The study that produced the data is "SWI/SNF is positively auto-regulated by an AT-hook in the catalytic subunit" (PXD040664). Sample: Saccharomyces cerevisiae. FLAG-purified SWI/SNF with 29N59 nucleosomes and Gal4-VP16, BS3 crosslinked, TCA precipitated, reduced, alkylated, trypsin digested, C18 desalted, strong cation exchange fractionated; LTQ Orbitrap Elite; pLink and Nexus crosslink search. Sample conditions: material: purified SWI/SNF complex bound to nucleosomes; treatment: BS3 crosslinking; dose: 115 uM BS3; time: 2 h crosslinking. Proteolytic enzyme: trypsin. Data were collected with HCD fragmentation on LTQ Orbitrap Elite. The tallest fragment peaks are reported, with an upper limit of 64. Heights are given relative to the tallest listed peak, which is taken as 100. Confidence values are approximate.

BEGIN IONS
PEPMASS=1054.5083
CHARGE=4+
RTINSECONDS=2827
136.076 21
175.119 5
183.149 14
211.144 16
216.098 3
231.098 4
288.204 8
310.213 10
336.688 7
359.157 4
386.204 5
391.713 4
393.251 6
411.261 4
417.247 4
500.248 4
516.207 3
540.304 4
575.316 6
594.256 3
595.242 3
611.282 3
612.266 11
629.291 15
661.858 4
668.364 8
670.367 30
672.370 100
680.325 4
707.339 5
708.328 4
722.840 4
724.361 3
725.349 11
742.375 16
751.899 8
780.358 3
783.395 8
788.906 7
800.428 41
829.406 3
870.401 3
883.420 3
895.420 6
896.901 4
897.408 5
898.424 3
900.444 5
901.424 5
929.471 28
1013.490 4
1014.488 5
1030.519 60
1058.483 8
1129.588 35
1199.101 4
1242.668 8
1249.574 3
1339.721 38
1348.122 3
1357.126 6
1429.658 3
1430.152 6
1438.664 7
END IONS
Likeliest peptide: ISNANEISANTNNTC(cam)TISTSKFESQYPIVTEQPSAEIR
ID confidence: 0.99
Not ruled out: none
Modified residues: carbamidomethylation on C15
Calculated mass: 4214.0074 Da
Error: -0.8 ppm
Intensity explained: 89%
Backbone bonds with an ion: 21 of 37
Organism: Saccharomyces cerevisiae
Measured neutral mass: 4214.004 Da
Order not fixed by the main ion series: I1-A4, T11-I17, S18-E23, S24-Q25, S34-A35
What each peak is: 136.076 [imm. Y], 175.119 [y1], 183.149 [int(PI-CO)], 211.144 [int(PI)], 216.098 [int(NT)], 231.098 [int(TE)], 288.204 [y2], 310.213 [int(PIV)], 336.688 [y6++], 359.157 [int(TEQ)], 386.204 [b4], 391.713 [y7-H2O++], 411.261 [int(PIVT)], 417.247 [y3], 500.248 [b5], 540.304 [int(PIVTE)], 575.316 [y5], 611.282 [b6-H2O], 612.266 [b6-NH3], 629.291 [b6], 661.858 [y12-NH3++], 668.364 [int(PIVTEQ)], 670.367 [y12++], 672.370 [y6], 724.361 [b7-H2O], 725.349 [b7-NH3], 742.375 [b7], 751.899 [y13++], 783.395 [y7-NH3], 800.428 [y7], 829.406 [b8], 883.420 [b9-NH3], 900.444 [b9], 929.471 [y8], 1013.490 [y9-NH3], 1014.488 [b10], 1030.519 [y9], 1129.588 [y10], 1199.101 [y21++], 1242.668 [y11], 1249.574 [b23++], 1339.721 [y12], 1348.122 [b25-H2O++], 1357.126 [b25++], 1429.658 [b26-H2O++], 1430.152 [b26-NH3++], 1438.664 [b26++]